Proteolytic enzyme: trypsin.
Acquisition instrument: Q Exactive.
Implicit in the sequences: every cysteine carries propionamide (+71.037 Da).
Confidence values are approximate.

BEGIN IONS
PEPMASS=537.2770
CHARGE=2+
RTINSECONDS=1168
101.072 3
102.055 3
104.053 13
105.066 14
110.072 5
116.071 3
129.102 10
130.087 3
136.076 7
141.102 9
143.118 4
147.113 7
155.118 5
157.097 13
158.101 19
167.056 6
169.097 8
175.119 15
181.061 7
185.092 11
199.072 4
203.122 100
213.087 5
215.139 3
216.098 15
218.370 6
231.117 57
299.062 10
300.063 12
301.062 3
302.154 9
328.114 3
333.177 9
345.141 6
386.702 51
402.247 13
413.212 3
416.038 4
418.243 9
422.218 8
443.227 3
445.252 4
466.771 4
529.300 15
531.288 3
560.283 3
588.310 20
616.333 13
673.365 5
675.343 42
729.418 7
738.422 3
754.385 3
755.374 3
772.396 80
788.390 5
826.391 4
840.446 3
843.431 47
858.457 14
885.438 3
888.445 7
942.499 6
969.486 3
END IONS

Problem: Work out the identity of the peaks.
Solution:
175.119 → y_1
402.247 → y_4
531.288 → y_5
588.310 → y_6
675.343 → y_7
772.396 → y_8
386.702 → y_8++
843.431 → y_9
422.218 → y_9++
942.499 → y_10
231.117 → b_2
302.154 → b_3
754.385 → y_8-H2O
755.374 → y_8-NH3
413.212 → y_9-H2O++
203.122 → a_2
141.102 → internal AP-CO
157.097 → internal PS-CO
169.097 → internal AP
185.092 → internal PS
102.055 → immonium E
104.053 → immonium M

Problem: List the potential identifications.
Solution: MVAPSGEGAVR
ID confidence: 99%

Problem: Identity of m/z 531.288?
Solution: Identity of m/z 531.288: y_5 - the last 5 residues (EGAVR), charge 1+.

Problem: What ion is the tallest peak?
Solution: Peak at m/z 203.122, assigned a_2: the first 2 residues (MV), charge 1+, minus CO.